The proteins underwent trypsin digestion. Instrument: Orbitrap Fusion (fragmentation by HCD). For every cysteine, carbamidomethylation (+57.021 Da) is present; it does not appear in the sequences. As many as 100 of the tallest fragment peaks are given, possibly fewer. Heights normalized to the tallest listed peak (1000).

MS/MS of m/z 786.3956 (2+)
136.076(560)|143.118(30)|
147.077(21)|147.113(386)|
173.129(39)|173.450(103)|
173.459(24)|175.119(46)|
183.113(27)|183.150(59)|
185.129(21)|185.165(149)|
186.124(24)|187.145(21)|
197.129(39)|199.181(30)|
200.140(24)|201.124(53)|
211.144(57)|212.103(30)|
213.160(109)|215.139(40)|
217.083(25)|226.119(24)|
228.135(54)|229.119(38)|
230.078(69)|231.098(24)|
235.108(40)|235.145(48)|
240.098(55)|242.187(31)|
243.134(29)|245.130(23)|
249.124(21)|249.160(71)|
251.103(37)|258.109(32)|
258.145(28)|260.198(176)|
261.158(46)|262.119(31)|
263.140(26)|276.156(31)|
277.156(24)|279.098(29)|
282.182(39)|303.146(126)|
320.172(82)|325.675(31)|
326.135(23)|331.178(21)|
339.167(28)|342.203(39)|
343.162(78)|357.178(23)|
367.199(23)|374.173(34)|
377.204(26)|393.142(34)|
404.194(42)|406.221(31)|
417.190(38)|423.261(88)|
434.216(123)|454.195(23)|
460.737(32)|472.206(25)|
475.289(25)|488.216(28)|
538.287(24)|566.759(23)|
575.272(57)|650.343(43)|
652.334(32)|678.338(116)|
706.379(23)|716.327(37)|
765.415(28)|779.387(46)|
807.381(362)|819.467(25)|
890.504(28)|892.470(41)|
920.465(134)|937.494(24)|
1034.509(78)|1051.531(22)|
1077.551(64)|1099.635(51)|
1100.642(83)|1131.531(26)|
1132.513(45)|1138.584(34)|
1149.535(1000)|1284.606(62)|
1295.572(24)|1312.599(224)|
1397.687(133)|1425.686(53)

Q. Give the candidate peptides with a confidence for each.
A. YRNPFELNDYIK (99%)

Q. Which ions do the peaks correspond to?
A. 136.08 Imm-Y | 147.11 y1 | 200.14 internal-LN-CO | 212.10 internal-NP | 215.14 internal-EL-CO | 228.14 internal-LN | 230.08 internal-ND | 242.19 y2-H2O | 243.13 internal-EL | 245.13 internal-PF | 249.16 internal-YI-CO | 251.10 internal-DY-CO | 260.20 y2 | 277.16 internal-YI | 279.10 internal-DY | 303.15 b2-NH3 | 320.17 b2 | 339.17 internal-ELN-H2O | 343.16 internal-LND | 357.18 internal-ELN | 374.17 internal-PFE | 393.14 internal-NDY | 404.19 b6(2+) | 406.22 a3 | 417.19 b3-NH3 | 423.26 y3 | 434.22 b3 | 460.74 b7(2+) | 472.21 internal-ELND | 488.22 internal-NPFE | 538.29 y4 | 566.76 b9-NH3(2+) | 575.27 b9(2+) | 650.34 a5 | 652.33 y5 | 678.34 b5 | 716.33 internal-PFELND | 765.42 y6 | 779.39 a6 | 807.38 b6 | 892.47 a7 | 920.47 b7 | 1034.51 b8 | 1131.53 b9-H2O | 1132.51 b9-NH3 | 1138.58 y9 | 1149.54 b9 | 1284.61 a10 | 1295.57 b10-NH3 | 1312.60 b10 | 1397.69 a11 | 1425.69 b11

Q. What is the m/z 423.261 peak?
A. m/z 423.261 = y3; the last 3 residues (YIK), charge 1+.

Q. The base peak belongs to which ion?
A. mz=1149.535; ion=b9; description=the first 9 residues (YRNPFELND), charge 1+